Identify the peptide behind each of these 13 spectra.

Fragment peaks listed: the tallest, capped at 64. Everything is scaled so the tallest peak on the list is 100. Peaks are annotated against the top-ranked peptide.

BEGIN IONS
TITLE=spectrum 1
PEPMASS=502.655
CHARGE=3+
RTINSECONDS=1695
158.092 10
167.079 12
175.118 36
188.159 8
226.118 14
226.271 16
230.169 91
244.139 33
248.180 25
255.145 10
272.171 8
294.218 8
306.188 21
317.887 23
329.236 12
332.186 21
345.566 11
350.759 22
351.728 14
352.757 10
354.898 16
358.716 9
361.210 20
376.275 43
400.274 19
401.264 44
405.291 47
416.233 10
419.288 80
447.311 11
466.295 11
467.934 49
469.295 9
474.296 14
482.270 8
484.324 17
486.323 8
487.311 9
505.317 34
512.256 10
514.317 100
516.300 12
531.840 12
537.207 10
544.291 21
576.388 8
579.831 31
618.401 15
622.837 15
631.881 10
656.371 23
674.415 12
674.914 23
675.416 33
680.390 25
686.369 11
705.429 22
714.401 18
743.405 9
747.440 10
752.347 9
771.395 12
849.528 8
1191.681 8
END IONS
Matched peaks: 376.28 (y1 +K[TMT6plex]); 576.39 (y3 +VT); 705.43 (y4 +E); 294.22 (b1^2 +[TMT6plex]-K[TMT6plex]); 351.73 (b2^2 +D); 401.26 (b3^2 +V); 230.17 (intact tag)
Proposed peptide: [TMT6plex]-K[TMT6plex]DVEVTK[TMT6plex]
Match confidence: 0.90

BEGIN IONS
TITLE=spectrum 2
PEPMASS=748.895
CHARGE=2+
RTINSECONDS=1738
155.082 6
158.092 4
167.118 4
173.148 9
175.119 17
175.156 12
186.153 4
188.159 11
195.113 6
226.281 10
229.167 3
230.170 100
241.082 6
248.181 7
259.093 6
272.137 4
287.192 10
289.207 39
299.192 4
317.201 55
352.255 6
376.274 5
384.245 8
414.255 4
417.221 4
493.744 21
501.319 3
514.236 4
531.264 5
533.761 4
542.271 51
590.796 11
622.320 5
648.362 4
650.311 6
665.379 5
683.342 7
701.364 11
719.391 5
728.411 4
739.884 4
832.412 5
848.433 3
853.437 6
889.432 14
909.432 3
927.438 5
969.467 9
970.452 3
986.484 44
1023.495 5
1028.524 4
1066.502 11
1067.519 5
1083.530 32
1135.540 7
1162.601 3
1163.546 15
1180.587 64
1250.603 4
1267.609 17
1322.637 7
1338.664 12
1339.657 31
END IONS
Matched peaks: 175.12 (y1 +R); 417.22 (y3 +QN); 531.26 (y4 +N); 701.36 (y6 +GL); 832.41 (y7 +M); 889.43 (y8 +G); 986.48 (y9 +P); 493.74 (y9^2); 1083.53 (y10 +P); 542.27 (y10^2); 1180.59 (y11 +P); 590.80 (y11^2); 317.20 (b1 +[TMT6plex]-S); 414.26 (b2 +P); 665.38 (b5 +PPG); 853.44 (b7 +MG); 158.09 (y1-NH3); 272.14 (y2-NH3); 514.24 (y4-NH3); 969.47 (y9-NH3); 1066.50 (y10-NH3); 533.76 (y10-NH3^2); 1163.55 (y11-NH3); 289.21 (a1); 739.88 (precursor-H2O^2); 155.08 (internal-PG); 167.12 (internal-PP-CO); 195.11 (internal-PP); 230.17 (intact tag)
Proposed peptide: [TMT6plex]-SPPPGMGLNQNR
Match confidence: 0.99

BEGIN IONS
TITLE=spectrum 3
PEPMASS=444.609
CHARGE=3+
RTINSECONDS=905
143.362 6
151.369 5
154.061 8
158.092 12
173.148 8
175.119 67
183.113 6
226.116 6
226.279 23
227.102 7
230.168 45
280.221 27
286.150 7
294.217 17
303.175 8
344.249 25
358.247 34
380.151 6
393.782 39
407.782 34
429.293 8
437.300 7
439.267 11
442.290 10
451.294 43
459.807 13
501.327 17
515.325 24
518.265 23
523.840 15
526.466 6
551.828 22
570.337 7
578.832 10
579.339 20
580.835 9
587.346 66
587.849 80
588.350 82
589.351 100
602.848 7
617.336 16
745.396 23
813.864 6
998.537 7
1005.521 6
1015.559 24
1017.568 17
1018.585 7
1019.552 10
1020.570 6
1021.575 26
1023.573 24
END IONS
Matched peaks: 175.12 (y1 +R); 303.18 (y2 +Q); 518.27 (y4 +SQ); 617.34 (y5 +V); 745.40 (y6 +Q); 294.22 (b1^2 +[TMT6plex]-K[TMT6plex]); 358.25 (b2^2 +Q); 407.78 (b3^2 +V); 451.29 (b4^2 +S); 515.33 (b5^2 +Q); 158.09 (y1-NH3); 286.15 (y2-NH3); 442.29 (b4-H2O^2); 230.17 (intact tag)
Proposed peptide: [TMT6plex]-K[TMT6plex]QVSQQR
Match confidence: 0.99

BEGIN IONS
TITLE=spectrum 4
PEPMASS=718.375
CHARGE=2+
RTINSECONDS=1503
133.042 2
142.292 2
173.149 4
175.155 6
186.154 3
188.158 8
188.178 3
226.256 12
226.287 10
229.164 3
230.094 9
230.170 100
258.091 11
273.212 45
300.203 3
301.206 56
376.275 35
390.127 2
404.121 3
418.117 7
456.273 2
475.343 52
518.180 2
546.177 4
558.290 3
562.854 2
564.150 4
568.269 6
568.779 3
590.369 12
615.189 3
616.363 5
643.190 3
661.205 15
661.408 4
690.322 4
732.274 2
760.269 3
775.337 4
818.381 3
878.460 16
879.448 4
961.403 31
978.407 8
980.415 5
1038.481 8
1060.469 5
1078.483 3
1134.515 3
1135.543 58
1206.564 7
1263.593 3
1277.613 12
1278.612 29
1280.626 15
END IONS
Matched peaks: 376.28 (y1 +K[TMT6plex]); 475.34 (y2 +V); 590.37 (y3 +D); 661.41 (y4 +A); 878.46 (y6 +C[Carbamidomethyl]G); 1038.48 (y7 +C[Carbamidomethyl]); 1135.54 (y8 +P); 568.27 (y8^2); 301.21 (b1 +[TMT6plex]-A); 558.29 (b3 +PC[Carbamidomethyl]); 775.34 (b5 +C[Carbamidomethyl]G); 961.40 (b7 +AD); 1060.47 (b8 +V); 273.21 (a1); 230.09 (internal-PC[Carbamidomethyl]-CO); 258.09 (internal-PC[Carbamidomethyl]); 404.12 (internal-C[Carbamidomethyl]GAD); 418.12 (internal-PC[Carbamidomethyl]C[Carbamidomethyl]); 546.18 (internal-PC[Carbamidomethyl]C[Carbamidomethyl]GA); 661.21 (internal-PC[Carbamidomethyl]C[Carbamidomethyl]GAD); 133.04 (immonium C(cam)); 230.17 (intact tag)
Proposed peptide: [TMT6plex]-APC[Carbamidomethyl]C[Carbamidomethyl]GADVK[TMT6plex]
Match confidence: 0.99

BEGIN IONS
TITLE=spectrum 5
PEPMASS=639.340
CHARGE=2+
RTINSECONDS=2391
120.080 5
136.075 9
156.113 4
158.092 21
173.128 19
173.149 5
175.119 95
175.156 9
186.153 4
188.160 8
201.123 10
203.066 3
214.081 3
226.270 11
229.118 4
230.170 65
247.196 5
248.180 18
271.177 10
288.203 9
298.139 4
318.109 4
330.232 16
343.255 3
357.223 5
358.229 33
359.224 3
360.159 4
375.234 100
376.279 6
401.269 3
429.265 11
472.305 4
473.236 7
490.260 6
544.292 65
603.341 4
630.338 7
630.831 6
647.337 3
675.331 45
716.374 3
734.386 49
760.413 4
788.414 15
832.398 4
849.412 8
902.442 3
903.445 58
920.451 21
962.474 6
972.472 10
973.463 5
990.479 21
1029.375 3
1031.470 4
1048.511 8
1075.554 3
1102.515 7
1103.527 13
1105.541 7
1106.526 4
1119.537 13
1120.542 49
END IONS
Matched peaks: 175.12 (y1 +R); 288.20 (y2 +L); 375.23 (y3 +S); 490.26 (y4 +D); 603.34 (y5 +L); 734.39 (y6 +M); 849.41 (y7 +D); 920.45 (y8 +A); 358.23 (b1 +[TMT6plex]-Q); 429.27 (b2 +A); 544.29 (b3 +D); 675.33 (b4 +M); 788.41 (b5 +L); 903.45 (b6 +D); 990.48 (b7 +S); 158.09 (y1-NH3); 271.18 (y2-NH3); 357.22 (y3-H2O); 473.24 (y4-NH3); 716.37 (y6-H2O); 902.44 (y8-H2O); 972.47 (b7-H2O); 330.23 (a1); 401.27 (a2); 647.34 (a4); 630.34 (precursor-H2O^2); 630.83 (precursor-NH3^2); 173.13 (internal-SL-CO); 201.12 (internal-SL); 203.07 (internal-DS); 229.12 (internal-LD); 318.11 (internal-ADM); 360.16 (internal-DML); 230.17 (intact tag)
Proposed peptide: [TMT6plex]-QADMLDSLR
Match confidence: 0.99

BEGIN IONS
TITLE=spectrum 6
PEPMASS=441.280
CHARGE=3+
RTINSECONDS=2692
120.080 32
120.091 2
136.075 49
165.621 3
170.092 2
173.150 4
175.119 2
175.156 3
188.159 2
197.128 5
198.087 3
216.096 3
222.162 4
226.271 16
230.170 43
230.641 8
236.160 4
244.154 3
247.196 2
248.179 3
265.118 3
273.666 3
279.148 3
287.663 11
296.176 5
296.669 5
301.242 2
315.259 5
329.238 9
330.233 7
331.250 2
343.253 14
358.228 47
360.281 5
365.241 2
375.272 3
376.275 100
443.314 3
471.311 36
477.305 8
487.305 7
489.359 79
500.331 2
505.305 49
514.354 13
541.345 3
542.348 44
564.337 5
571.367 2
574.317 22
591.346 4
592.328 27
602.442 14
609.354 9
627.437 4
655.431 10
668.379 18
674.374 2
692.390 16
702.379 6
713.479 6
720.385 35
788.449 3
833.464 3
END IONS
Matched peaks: 376.28 (y1 +K[TMT6plex]); 489.36 (y2 +L); 602.44 (y3 +I); 358.23 (b1 +[TMT6plex]-Q); 592.33 (b3 +FS); 720.39 (b4 +Q); 833.46 (b5 +I); 713.48 (y4-NH3); 574.32 (b3-H2O); 702.38 (b4-H2O); 330.23 (a1); 477.31 (a2); 564.34 (a3); 692.39 (a4); 198.09 (internal-SQ-H2O); 216.10 (internal-SQ); 120.08 (immonium F); 230.17 (intact tag)
Proposed peptide: [TMT6plex]-QFSQILK[TMT6plex]
Match confidence: 0.99

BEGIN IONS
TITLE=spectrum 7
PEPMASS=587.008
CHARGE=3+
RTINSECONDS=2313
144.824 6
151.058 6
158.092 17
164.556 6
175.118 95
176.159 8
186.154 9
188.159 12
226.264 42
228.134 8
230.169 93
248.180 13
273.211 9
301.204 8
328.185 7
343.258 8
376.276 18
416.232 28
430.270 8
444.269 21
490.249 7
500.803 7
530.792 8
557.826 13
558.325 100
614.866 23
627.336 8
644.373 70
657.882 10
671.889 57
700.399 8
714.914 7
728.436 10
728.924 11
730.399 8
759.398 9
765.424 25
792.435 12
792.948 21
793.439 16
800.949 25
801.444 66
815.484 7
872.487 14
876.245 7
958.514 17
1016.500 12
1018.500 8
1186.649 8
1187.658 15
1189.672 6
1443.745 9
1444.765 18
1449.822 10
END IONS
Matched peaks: 175.12 (y1 +R); 644.37 (y5); 759.40 (y6 +D); 872.49 (y7 +L); 301.20 (b1 +[TMT6plex]-A); 416.23 (b2 +D); 444.27 (b4^2 +NK[TMT6plex]); 558.33 (b6^2 +LD); 614.87 (b7^2 +I); 671.89 (b8^2 +N); 728.44 (b9^2 +L); 792.95 (b10^2 +E); 158.09 (y1-NH3); 627.34 (y5-NH3); 273.21 (a1); 228.13 (internal-IN); 230.17 (intact tag)
Proposed peptide: [TMT6plex]-ADNK[TMT6plex]LDINLER
Match confidence: 0.99

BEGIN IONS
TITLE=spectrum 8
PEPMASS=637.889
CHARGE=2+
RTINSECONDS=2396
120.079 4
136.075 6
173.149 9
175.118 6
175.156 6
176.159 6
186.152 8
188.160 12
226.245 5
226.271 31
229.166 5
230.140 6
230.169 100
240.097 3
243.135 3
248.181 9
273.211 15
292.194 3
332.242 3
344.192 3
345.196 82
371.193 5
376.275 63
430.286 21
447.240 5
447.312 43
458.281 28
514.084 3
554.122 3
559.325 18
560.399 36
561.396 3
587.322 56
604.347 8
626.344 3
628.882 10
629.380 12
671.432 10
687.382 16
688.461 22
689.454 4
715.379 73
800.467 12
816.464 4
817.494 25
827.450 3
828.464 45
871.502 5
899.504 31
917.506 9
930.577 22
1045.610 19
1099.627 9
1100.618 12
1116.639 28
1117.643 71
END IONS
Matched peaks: 376.28 (y1 +K[TMT6plex]); 447.31 (y2 +A); 560.40 (y3 +L); 688.46 (y4 +Q); 817.49 (y5 +E); 930.58 (y6 +L); 345.20 (b1 +[TMT6plex]-D); 458.28 (b2 +L); 587.32 (b3 +E); 715.38 (b4 +Q); 828.46 (b5 +L); 899.50 (b6 +A); 671.43 (y4-NH3); 800.47 (y5-NH3); 430.29 (a2); 559.33 (a3); 687.38 (a4); 871.50 (a6); 628.88 (precursor-H2O^2); 629.38 (precursor-NH3^2); 243.14 (internal-LE); 371.19 (internal-LEQ); 230.17 (intact tag)
Proposed peptide: [TMT6plex]-DLEQLAK[TMT6plex]
Match confidence: 0.90
Runners-up: [TMT6plex]-DIEQIAK[TMT6plex] (0.05)

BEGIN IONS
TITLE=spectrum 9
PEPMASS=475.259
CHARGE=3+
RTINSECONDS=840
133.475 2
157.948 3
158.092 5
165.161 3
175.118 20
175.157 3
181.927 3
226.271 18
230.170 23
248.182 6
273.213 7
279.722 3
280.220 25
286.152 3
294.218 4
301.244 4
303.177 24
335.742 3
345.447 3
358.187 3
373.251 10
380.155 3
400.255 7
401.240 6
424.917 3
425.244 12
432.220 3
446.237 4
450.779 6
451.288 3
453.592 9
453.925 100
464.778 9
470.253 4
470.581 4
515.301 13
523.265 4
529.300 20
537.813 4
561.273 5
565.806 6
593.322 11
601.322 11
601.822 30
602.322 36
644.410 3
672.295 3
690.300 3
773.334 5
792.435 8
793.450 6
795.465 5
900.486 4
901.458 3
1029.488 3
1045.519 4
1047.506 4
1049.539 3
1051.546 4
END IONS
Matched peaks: 175.12 (y1 +R); 303.18 (y2 +Q); 432.22 (y3 +E); 690.30 (y5 +EE); 294.22 (b1^2 +[TMT6plex]-K[TMT6plex]); 158.09 (y1-NH3); 286.15 (y2-NH3); 672.30 (y5-H2O); 453.93 (precursor-CH4SO^3); 230.17 (intact tag)
Proposed peptide: [TMT6plex]-K[TMT6plex]M[Oxidation]EEEQR
Match confidence: 0.90

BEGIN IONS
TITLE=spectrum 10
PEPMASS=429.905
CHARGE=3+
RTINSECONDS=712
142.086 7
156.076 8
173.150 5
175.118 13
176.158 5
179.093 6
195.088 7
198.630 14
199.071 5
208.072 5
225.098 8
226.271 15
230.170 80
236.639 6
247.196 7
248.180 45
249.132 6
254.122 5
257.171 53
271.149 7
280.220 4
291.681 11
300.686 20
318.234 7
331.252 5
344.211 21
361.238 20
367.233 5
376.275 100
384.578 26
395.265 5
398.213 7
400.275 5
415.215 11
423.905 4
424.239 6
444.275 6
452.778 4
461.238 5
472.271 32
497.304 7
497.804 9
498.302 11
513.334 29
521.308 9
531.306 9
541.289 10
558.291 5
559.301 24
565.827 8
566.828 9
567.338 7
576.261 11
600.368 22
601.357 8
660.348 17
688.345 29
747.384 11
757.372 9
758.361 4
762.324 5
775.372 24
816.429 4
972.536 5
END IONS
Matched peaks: 376.28 (y1 +K[TMT6plex]); 513.33 (y2 +H); 257.17 (y2^2); 600.37 (y3 +S); 300.69 (y3^2); 816.43 (y5 +SE); 344.21 (b1 +[TMT6plex]-N); 472.27 (b2 +Q); 559.30 (b3 +S); 688.35 (b4 +E); 775.37 (b5 +S); 291.68 (y3-H2O^2); 541.29 (b3-H2O); 757.37 (b5-H2O); 444.28 (a2); 531.31 (a3); 660.35 (a4); 747.38 (a5); 423.91 (precursor-H2O^3); 225.10 (internal-SH); 230.17 (intact tag); 424.24 (precursor-H2O^3 M+1)
Proposed peptide: [TMT6plex]-NQSESHK[TMT6plex]
Match confidence: 0.99

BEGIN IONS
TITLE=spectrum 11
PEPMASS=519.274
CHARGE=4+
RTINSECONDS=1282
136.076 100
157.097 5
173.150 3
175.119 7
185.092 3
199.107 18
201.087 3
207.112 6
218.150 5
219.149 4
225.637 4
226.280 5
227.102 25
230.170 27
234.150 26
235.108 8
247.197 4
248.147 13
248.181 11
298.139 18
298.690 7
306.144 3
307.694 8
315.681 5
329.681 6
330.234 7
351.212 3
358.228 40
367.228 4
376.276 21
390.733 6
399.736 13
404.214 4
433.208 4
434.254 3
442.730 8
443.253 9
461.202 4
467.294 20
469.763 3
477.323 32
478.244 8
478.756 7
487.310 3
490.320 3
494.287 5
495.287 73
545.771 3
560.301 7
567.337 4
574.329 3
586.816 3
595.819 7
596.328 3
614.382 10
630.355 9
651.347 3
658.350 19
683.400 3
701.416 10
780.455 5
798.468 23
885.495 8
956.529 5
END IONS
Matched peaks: 376.28 (y1 +K[TMT6plex]); 477.32 (y2 +T); 614.38 (y3 +H); 307.69 (y3^2); 701.42 (y4 +S); 351.21 (y4^2); 798.47 (y5 +P); 399.74 (y5^2); 885.50 (y6 +S); 443.25 (y6^2); 956.53 (y7 +A); 560.30 (y8^2 +Y); 595.82 (y9^2 +A); 358.23 (b1 +[TMT6plex]-Q); 495.29 (b2 +H); 248.15 (b2^2); 658.35 (b3 +Y); 329.68 (b3^2); 442.73 (b5^2 +PE); 478.24 (b6^2 +A); 298.69 (y3-H2O^2); 683.40 (y4-H2O); 780.46 (y5-H2O); 390.73 (y5-H2O^2); 434.25 (y6-H2O^2); 469.76 (y7-H2O^2); 586.82 (y9-H2O^2); 330.23 (a1); 467.29 (a2); 630.36 (a3); 157.10 (internal-SP-CO); 185.09 (internal-SP); 199.11 (internal-PE-CO); 201.09 (internal-EA); 207.11 (internal-AY-CO); 227.10 (internal-PE); 235.11 (internal-AY); 298.14 (internal-PEA); 306.14 (internal-AYA); 461.20 (internal-YPEA); 136.08 (immonium Y); 230.17 (intact tag)
Proposed peptide: [TMT6plex]-QHYPEAYASPSHTK[TMT6plex]
Match confidence: 0.99

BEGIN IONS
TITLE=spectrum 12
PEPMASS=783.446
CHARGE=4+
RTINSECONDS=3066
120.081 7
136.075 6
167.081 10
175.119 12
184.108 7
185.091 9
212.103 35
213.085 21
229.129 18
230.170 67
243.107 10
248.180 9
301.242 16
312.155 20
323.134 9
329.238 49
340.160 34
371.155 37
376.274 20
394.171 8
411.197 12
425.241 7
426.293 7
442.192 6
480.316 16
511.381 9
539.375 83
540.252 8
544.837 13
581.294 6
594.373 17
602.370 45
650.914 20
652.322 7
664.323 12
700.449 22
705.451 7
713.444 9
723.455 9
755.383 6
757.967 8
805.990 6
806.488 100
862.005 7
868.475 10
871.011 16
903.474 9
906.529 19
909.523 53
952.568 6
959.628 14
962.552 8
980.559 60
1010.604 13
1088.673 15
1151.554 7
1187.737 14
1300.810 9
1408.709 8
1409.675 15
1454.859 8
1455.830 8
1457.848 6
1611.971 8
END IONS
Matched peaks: 376.27 (y1 +K[TMT6plex]); 602.37 (y3 +PE); 959.63 (y4 +K[TMT6plex]); 480.32 (y4^2); 1088.67 (y5 +E); 544.84 (y5^2); 1187.74 (y6 +V); 594.37 (y6^2); 650.91 (y7^2 +L); 700.45 (y8^2 +V); 757.97 (y9^2 +D); 1611.97 (y10 +P); 806.49 (y10^2); 871.01 (y11^2 +E); 906.53 (y12^2 +A); 329.24 (b1 +[TMT6plex]-V); 426.29 (b2 +P); 539.38 (b3 +L); 723.46 (b5 +PS); 909.52 (b7 +AD); 980.56 (b8 +A); 862.01 (y11-H2O^2); 705.45 (b5-H2O); 962.55 (b8-H2O); 301.24 (a1); 511.38 (a3); 952.57 (a8); 167.08 (internal-PS-H2O); 184.11 (internal-PN-CO); 185.09 (internal-PS); 212.10 (internal-PN); 213.09 (internal-PD); 243.11 (internal-NQ); 312.16 (internal-PDV); 340.16 (internal-PNQ); 371.16 (internal-PSAD); 411.20 (internal-APNQ); 425.24 (internal-PDVL); 442.19 (internal-PSADA); 581.29 (internal-PLPSAD); 230.17 (intact tag)
Proposed peptide: [TMT6plex]-VPLPSADAPNQAEPDVLVEK[TMT6plex]PEK[TMT6plex]
Match confidence: 0.99

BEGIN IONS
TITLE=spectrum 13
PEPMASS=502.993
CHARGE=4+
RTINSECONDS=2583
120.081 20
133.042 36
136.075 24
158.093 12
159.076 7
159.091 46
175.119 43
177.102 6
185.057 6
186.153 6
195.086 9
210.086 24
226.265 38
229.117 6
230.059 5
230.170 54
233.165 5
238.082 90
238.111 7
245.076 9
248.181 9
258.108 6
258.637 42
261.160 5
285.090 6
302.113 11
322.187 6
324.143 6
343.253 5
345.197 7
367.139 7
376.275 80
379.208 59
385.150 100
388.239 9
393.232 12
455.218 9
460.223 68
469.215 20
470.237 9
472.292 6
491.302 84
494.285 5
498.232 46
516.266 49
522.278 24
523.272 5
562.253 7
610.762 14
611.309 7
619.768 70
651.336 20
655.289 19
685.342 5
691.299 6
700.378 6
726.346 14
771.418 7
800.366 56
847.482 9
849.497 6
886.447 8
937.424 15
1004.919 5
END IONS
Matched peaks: 175.12 (y1 +R); 322.19 (y2 +F); 379.21 (y3 +G); 516.27 (y4 +H); 258.64 (y4^2); 771.42 (y7 +AAI); 886.45 (y8 +D); 393.23 (b1 +[TMT6plex]-Y); 522.28 (b2 +E); 685.34 (b3 +Y); 800.37 (b4 +D); 937.42 (b5 +H); 469.22 (b5^2); 562.25 (b6^2 +W); 619.77 (b7^2 +D); 655.29 (b8^2 +A); 158.09 (y1-NH3); 610.76 (b7-H2O^2); 494.29 (a2); 195.09 (internal-HG); 258.11 (internal-DAA); 302.11 (internal-WD); 324.14 (internal-HW); 120.08 (immonium F); 136.08 (immonium Y); 159.09 (immonium W); 230.17 (intact tag)
Proposed peptide: [TMT6plex]-YEYDHWDAAIHGFR
Match confidence: 0.99

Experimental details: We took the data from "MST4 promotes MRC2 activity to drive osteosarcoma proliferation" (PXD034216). Biological source: Homo sapiens. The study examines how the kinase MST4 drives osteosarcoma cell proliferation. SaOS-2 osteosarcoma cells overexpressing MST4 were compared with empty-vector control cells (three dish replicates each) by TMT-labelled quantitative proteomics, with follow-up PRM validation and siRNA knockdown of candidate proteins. The sample: strain: SaOS-2; material: osteosarcoma cells; tmt mix: MST4 overexpression and empty vector control, three replicates each. Digest: trypsin. The peptide ions were fragmented by HCD; the mass spectrometer was Orbitrap Fusion.